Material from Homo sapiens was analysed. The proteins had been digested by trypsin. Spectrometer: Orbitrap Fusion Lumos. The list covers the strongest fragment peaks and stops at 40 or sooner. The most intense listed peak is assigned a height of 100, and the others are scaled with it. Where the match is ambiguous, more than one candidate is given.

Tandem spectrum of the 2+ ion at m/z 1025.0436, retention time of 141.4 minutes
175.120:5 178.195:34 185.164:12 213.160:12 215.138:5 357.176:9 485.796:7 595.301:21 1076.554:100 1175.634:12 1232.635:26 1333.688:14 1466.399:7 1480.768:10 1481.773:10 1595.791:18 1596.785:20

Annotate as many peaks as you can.
* 175.120 = y1
* 185.164 = a2
* 213.160 = b2
* 357.176 = int LQD
* 595.301 = y5
* 1076.554 = y10
* 1175.634 = y11
* 1232.635 = y12
* 1333.688 = y13
* 1480.768 = y14
* 1481.773 = y14 isotope
* 1595.791 = y15
* 1596.785 = y15 isotope

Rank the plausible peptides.
VILQDFTGVPAVVDFAAMR
Estimated probability: 0.99

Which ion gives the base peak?
The peak at m/z 1076.554 belongs to y10, i.e. the last 10 residues (PAVVDFAAMR), charge 1+.

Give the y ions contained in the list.
y1, y5, y10, y11, y12, y13, y14 and y15.

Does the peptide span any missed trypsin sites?
Count: 0.

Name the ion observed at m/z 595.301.
The signal at m/z 595.301 is annotated y5: the last 5 residues (FAAMR), charge 1+.